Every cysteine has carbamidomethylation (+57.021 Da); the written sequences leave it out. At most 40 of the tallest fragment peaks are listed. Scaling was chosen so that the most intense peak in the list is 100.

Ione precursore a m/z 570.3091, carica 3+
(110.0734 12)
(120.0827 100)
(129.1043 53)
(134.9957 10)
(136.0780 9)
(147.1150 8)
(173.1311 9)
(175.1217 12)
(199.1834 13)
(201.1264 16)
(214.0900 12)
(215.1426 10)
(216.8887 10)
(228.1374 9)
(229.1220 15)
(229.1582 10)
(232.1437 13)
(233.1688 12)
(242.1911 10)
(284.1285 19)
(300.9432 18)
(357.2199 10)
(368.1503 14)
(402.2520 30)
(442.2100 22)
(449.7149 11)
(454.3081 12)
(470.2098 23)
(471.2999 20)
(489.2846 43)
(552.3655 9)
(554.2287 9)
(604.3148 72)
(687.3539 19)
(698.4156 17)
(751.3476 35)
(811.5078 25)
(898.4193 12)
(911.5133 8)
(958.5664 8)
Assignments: {"175.1217": "y1", "232.1437": "y2", "402.2520": "y4", "489.2846": "y5", "604.3148": "y6", "751.3476": "y7", "898.4193": "y8", "449.7149": "y8²⁺", "242.1911": "b2", "357.2199": "b3", "698.4156": "b6", "811.5078": "b7", "958.5664": "b8", "687.3539": "y7-CH4SO", "201.1264": "internal DI-CO", "228.1374": "internal GLG", "229.1220": "internal DI", "120.0827": "F immonium"}
Plausible peptides:
1. LKDIVELFM(+15.99)DSGLGR [almost certain]
Error: +11.1 ppm
Measured neutral mass: 1707.905 Da
Order not fixed by the main ion series: L1-K2, I4-E6, G12-L13

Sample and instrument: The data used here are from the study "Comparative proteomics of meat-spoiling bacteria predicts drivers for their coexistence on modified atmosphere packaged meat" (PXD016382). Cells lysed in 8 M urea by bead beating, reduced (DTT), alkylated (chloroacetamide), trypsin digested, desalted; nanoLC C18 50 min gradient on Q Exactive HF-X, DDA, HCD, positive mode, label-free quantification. Recorded for this sample: material: bacterial cells; medium: meat simulation medium; time: exponential growth phase. Protein cleavage by trypsin. How were the spectra acquired? On Q Exactive HF-X, using HCD.